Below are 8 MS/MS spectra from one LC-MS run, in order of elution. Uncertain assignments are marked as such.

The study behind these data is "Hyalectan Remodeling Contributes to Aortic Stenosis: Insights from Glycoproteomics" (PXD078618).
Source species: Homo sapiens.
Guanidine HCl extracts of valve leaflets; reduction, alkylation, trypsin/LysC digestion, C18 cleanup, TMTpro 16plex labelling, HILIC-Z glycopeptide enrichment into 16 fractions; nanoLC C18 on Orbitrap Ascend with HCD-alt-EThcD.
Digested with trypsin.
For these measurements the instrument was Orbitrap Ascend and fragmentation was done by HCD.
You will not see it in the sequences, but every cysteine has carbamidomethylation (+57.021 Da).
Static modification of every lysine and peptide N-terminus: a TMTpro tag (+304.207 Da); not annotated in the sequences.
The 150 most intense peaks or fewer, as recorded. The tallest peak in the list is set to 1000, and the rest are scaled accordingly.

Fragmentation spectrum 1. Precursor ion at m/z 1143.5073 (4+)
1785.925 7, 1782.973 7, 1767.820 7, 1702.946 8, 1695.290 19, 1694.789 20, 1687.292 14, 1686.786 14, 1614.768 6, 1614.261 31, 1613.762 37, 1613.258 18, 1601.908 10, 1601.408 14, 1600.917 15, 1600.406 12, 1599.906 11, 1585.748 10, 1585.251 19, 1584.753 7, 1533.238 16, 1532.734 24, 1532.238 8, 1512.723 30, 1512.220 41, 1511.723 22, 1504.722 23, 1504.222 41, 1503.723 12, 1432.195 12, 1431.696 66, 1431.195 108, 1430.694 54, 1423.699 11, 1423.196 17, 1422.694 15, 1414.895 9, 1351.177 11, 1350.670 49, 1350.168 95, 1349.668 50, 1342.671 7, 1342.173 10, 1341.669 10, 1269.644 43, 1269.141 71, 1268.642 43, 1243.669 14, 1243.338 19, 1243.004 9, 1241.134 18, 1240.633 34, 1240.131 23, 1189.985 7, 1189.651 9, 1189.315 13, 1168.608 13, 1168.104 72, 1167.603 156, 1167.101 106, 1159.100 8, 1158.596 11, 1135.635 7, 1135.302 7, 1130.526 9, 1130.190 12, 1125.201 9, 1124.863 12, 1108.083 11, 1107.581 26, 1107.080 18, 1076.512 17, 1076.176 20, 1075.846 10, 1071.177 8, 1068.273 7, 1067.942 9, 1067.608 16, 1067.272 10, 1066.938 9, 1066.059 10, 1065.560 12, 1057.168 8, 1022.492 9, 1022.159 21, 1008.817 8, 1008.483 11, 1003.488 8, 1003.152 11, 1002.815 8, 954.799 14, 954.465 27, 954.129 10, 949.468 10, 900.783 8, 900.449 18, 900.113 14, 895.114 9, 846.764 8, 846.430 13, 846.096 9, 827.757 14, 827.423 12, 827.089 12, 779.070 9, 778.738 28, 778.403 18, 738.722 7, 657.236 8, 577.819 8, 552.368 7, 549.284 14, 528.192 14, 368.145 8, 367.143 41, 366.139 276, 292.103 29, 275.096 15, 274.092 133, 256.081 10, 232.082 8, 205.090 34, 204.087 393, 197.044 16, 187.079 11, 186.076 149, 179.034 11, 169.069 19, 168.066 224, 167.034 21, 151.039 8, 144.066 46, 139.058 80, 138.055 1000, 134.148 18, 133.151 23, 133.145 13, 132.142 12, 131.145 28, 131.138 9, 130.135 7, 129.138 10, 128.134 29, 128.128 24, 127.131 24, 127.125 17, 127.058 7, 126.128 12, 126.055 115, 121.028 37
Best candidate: no confident match

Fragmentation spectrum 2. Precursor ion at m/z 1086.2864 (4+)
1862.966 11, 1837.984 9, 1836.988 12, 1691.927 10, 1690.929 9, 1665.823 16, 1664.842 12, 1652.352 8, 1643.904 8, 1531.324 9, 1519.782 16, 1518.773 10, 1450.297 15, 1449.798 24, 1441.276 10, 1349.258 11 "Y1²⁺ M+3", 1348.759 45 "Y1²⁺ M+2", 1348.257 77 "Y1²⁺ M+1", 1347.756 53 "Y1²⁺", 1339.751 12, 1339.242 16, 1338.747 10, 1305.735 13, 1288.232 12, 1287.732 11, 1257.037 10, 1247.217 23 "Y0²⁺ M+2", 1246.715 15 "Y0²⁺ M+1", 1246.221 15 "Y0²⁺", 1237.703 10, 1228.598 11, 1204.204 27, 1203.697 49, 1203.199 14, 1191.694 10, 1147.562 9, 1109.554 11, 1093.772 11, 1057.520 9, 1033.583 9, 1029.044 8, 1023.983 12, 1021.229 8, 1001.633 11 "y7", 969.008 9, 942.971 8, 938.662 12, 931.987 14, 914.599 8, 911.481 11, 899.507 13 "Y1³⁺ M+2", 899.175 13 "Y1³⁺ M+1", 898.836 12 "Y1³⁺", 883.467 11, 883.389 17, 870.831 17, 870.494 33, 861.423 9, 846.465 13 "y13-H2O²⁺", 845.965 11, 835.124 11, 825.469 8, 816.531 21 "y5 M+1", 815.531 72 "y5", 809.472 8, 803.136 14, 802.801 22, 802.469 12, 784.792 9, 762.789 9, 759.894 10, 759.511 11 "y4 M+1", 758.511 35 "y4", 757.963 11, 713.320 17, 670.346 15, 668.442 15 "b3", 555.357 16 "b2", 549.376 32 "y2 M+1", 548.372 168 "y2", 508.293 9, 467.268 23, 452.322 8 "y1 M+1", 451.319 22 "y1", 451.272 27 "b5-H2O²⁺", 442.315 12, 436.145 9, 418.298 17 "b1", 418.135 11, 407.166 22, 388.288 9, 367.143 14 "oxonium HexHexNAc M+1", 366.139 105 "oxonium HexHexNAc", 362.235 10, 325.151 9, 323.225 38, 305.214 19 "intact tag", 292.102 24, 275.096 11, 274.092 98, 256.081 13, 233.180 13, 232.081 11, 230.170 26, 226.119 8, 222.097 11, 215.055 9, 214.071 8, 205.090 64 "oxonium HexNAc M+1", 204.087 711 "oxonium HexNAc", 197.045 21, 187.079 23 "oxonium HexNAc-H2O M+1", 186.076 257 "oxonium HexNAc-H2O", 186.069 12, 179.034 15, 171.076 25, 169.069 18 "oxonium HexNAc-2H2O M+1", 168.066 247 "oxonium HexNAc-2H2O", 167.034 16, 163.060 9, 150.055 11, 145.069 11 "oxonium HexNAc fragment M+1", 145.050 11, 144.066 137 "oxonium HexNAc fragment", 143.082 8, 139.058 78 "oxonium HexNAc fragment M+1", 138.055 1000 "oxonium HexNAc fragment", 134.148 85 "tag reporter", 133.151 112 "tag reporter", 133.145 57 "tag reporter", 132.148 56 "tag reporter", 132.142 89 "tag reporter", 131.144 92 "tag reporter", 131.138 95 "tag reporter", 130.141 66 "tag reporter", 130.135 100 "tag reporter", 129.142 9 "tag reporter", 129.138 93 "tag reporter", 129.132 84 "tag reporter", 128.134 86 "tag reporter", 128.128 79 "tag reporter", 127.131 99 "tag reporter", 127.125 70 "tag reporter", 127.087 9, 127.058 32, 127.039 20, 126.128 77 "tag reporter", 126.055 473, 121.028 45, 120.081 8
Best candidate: LHINHNNLTESVGPLPK with an N-glycan of about 1851 Da, composition not settled
Probability correct: 0.90
Next best: none close

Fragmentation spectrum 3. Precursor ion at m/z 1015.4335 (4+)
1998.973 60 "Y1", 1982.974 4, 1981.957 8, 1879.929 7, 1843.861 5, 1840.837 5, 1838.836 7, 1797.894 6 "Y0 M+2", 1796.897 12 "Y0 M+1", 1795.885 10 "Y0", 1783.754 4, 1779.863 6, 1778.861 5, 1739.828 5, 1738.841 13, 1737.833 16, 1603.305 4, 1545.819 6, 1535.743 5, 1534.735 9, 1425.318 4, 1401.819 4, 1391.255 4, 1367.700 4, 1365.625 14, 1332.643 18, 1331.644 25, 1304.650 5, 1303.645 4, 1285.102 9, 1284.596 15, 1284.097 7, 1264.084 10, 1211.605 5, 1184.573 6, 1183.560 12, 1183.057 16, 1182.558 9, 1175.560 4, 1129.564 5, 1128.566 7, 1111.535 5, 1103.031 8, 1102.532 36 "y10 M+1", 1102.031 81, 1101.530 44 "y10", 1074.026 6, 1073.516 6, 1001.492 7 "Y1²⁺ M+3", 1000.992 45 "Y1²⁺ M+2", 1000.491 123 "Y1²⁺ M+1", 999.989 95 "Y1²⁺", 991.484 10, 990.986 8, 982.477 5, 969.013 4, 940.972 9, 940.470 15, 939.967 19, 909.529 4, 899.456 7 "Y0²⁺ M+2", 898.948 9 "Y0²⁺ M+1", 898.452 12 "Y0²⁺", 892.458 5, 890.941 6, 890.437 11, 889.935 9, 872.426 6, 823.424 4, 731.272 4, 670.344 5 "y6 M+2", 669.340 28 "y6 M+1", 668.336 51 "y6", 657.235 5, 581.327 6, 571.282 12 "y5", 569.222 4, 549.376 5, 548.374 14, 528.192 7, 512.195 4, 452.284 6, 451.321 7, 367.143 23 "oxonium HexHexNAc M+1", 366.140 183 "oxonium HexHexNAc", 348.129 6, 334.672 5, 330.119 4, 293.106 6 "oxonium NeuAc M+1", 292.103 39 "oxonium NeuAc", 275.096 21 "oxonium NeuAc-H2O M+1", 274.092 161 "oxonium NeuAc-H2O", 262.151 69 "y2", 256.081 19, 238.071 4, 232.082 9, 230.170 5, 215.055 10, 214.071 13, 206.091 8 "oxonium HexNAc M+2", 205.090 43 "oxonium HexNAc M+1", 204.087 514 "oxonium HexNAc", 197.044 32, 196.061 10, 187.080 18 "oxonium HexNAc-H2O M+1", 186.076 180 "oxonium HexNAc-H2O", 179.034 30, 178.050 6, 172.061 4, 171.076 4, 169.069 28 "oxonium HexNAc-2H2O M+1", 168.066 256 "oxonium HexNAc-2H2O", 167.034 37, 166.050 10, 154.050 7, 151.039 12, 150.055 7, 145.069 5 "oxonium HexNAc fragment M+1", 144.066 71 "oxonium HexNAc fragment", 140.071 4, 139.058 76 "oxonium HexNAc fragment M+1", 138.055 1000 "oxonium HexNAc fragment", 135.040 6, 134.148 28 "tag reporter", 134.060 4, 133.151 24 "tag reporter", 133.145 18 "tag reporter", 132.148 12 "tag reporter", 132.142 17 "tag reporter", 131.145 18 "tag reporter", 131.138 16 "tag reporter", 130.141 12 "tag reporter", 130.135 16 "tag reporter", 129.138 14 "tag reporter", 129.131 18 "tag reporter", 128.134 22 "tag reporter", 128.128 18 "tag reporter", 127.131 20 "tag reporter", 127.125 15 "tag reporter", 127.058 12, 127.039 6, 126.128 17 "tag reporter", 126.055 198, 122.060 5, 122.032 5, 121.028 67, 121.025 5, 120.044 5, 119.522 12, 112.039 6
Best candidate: FENQTGFPPPDSR carrying about 2263 Da of N-glycan of unsettled composition
Probability correct: 0.90
Next best: none close

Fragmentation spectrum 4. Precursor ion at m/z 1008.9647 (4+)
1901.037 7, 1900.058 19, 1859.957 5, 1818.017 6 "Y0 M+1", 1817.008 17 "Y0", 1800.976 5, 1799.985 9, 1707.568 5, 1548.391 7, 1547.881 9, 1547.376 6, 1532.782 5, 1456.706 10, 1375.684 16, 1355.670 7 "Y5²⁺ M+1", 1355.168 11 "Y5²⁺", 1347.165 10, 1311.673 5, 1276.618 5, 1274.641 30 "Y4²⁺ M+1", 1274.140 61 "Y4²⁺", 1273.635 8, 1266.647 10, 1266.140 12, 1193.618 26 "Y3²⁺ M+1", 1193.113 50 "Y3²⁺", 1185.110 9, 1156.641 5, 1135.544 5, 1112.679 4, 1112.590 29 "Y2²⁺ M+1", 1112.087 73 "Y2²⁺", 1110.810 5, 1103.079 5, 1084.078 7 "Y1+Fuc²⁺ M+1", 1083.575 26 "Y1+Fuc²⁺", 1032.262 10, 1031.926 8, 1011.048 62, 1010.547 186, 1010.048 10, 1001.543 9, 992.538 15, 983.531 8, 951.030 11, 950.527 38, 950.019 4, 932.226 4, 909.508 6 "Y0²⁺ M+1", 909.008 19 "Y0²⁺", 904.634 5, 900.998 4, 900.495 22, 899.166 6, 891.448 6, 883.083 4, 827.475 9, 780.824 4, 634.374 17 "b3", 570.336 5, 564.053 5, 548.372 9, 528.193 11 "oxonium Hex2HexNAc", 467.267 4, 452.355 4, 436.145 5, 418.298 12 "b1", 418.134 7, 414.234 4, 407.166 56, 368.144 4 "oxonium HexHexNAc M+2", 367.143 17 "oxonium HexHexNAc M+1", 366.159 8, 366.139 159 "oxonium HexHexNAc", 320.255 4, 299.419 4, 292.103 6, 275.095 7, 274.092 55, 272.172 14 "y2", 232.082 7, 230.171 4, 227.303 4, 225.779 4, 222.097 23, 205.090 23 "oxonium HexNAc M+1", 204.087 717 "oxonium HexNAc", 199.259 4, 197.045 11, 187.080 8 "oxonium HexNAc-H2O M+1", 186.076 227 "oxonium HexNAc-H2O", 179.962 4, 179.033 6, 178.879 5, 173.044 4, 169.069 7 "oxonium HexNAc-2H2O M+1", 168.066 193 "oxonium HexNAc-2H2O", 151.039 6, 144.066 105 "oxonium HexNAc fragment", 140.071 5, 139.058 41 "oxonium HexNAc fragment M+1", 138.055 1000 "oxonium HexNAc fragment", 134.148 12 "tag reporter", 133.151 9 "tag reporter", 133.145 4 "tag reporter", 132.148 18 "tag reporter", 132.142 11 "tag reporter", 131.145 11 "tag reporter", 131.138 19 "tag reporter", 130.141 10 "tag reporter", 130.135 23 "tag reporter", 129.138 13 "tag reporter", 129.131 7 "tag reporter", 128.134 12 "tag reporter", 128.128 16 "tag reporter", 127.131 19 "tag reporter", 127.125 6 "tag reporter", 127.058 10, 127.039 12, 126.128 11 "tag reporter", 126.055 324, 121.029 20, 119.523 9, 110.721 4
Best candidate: ITDIEN(HexNAc7Hex4Fuc1)GSLANIPR
Probability correct: 0.90
Next best: none close

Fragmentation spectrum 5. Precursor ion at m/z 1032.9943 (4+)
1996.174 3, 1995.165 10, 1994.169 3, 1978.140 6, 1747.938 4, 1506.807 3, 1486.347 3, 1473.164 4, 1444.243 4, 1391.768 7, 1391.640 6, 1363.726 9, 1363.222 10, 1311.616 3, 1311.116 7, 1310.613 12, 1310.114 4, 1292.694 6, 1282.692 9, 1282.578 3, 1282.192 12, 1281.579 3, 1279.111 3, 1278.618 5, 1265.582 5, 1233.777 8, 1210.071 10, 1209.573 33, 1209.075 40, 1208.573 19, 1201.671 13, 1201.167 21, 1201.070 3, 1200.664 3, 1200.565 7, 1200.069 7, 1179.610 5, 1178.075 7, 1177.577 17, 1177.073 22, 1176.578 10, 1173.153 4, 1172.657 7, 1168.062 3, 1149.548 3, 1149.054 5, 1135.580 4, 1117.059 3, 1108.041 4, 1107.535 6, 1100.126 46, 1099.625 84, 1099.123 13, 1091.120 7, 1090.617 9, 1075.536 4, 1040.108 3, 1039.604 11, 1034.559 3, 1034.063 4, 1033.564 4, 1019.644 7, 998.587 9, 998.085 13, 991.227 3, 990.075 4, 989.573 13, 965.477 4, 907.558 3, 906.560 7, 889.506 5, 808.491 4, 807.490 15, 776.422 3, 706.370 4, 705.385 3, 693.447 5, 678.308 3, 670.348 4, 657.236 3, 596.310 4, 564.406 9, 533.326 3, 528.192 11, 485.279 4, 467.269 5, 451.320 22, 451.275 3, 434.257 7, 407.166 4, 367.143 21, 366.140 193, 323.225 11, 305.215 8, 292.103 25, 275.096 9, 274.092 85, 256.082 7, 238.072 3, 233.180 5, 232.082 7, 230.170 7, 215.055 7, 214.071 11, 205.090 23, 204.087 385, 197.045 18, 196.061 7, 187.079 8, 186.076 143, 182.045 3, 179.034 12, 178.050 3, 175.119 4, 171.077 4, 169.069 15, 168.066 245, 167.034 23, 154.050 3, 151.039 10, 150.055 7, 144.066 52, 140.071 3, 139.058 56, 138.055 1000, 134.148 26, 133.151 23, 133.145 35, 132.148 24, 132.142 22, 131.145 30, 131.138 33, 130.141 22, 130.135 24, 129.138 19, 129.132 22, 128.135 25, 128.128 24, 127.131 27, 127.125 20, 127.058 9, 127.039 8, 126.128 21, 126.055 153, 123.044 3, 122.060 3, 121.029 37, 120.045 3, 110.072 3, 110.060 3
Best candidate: unknown

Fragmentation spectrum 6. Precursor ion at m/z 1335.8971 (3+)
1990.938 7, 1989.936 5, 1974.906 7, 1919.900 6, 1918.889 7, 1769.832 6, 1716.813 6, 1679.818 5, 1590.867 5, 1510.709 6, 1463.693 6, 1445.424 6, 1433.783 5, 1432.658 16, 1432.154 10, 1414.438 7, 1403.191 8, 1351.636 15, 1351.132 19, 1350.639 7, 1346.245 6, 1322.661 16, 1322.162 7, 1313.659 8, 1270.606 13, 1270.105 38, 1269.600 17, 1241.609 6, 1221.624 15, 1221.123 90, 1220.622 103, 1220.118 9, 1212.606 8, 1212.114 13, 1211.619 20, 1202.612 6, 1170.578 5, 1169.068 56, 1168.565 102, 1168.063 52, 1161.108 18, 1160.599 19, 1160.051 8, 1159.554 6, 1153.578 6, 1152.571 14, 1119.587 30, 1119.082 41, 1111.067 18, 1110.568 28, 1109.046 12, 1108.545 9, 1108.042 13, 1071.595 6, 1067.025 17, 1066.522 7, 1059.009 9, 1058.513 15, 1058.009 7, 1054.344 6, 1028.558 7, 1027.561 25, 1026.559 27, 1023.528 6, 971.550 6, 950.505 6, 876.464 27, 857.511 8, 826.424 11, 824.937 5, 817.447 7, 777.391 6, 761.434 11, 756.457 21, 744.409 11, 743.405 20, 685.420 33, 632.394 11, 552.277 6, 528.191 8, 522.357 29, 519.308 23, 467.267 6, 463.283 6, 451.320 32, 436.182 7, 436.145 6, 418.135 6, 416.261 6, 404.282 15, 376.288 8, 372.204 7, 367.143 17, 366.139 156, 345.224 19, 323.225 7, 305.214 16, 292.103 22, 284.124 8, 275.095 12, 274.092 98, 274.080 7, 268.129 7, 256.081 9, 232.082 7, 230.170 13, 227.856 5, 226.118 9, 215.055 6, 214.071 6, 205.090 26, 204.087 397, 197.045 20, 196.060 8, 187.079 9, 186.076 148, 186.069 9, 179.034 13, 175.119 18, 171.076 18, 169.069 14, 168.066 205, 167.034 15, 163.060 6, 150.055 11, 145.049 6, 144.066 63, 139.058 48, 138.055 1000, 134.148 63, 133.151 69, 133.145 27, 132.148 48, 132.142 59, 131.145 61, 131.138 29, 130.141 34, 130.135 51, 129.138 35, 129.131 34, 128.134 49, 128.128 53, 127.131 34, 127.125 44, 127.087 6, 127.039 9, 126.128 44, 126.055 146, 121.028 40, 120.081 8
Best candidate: not identified

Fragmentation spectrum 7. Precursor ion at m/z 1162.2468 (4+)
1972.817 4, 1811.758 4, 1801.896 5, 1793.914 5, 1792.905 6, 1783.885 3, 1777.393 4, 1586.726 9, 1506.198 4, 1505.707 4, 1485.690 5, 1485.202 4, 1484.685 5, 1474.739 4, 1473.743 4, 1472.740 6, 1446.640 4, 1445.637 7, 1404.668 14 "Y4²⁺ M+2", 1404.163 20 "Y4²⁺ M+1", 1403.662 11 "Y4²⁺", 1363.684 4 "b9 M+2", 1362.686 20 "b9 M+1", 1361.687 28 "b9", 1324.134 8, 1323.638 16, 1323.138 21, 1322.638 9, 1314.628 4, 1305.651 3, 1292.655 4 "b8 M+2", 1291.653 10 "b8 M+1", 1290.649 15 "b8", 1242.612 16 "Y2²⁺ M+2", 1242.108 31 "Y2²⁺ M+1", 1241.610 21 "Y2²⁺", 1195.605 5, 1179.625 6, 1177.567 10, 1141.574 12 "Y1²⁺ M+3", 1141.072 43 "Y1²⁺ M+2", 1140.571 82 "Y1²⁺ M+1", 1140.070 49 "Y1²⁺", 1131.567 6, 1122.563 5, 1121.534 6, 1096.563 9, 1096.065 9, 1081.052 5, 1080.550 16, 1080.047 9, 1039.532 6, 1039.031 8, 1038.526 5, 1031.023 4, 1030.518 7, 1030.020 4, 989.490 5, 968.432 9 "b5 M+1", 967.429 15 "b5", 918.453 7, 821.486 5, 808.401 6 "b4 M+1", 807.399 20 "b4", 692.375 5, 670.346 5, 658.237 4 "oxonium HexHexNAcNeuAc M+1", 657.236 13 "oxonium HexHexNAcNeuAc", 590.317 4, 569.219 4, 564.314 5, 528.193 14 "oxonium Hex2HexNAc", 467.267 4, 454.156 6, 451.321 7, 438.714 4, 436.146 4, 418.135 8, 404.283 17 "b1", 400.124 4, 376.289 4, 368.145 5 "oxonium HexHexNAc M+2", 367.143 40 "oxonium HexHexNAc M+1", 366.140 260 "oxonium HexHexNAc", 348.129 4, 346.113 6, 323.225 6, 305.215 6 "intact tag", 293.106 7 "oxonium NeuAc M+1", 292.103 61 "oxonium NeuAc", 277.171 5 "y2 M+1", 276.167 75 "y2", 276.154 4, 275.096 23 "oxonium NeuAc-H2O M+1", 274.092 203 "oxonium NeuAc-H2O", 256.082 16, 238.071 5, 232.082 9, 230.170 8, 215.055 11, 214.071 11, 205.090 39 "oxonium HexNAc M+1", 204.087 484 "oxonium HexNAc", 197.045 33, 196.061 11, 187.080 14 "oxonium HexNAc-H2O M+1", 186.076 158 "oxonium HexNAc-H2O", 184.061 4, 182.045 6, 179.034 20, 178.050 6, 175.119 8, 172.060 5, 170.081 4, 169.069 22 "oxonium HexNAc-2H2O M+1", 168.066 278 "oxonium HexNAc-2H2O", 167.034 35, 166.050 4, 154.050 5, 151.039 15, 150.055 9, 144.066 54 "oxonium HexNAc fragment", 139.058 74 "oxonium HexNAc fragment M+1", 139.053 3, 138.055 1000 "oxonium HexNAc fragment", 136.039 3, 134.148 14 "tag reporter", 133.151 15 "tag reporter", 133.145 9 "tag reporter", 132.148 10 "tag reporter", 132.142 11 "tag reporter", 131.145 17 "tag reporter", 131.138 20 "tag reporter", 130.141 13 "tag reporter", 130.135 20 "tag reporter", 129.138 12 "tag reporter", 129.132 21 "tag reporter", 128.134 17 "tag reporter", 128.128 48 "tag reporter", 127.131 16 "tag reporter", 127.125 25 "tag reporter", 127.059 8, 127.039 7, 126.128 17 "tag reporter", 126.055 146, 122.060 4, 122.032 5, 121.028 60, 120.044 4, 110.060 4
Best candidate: VCQDCPLLAPLN(HexNAc5Hex6NeuAc2)DTR
Probability correct: 0.90
Next best: none close

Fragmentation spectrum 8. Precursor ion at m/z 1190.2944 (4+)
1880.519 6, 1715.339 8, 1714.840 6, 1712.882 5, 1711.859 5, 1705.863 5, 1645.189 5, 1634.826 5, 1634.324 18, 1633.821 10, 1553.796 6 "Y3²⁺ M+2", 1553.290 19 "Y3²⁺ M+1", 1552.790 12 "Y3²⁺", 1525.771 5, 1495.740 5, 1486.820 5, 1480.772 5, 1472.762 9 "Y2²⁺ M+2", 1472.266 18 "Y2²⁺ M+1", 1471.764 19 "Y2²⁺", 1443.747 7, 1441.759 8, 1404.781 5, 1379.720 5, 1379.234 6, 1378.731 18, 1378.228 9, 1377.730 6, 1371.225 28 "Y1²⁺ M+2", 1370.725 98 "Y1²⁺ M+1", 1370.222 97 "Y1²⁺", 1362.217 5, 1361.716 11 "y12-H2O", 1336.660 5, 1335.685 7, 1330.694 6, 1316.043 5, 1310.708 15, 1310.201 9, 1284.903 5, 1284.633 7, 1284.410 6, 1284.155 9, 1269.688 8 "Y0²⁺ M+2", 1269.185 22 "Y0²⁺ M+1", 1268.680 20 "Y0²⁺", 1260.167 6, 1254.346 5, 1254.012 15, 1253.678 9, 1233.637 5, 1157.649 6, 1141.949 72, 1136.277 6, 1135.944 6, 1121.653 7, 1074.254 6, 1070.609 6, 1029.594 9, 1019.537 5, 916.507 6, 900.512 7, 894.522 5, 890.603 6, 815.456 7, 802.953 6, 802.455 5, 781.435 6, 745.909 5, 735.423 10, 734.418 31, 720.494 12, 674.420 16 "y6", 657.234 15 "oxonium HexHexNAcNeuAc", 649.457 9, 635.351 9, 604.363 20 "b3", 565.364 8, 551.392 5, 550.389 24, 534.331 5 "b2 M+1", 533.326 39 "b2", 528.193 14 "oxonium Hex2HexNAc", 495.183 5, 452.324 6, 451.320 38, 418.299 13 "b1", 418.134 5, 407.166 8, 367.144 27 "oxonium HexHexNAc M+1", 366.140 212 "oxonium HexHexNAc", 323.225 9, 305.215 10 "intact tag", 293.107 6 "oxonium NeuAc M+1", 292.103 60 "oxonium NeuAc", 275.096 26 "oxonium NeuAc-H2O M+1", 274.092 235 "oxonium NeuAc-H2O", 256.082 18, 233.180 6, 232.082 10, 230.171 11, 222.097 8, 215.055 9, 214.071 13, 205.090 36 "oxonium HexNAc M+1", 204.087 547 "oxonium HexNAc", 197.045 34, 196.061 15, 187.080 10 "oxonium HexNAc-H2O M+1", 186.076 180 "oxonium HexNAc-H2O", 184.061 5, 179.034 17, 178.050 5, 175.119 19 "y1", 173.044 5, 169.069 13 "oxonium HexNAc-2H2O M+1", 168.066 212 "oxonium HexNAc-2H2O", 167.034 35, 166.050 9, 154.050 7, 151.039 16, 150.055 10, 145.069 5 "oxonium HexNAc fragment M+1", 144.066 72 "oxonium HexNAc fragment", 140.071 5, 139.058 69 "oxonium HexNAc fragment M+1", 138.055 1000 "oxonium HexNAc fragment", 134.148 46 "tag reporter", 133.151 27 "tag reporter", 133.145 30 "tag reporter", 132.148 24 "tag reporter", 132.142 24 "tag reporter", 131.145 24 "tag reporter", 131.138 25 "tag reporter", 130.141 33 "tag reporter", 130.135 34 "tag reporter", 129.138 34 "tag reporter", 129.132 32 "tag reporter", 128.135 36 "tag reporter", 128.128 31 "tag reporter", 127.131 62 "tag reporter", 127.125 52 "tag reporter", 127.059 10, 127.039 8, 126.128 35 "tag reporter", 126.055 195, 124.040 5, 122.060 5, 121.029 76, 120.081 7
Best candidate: LDAPTNLQFVNETDSTVLVR plus an N-glycan near 2222 Da; its composition is open
Probability correct: 0.90
Next best: none close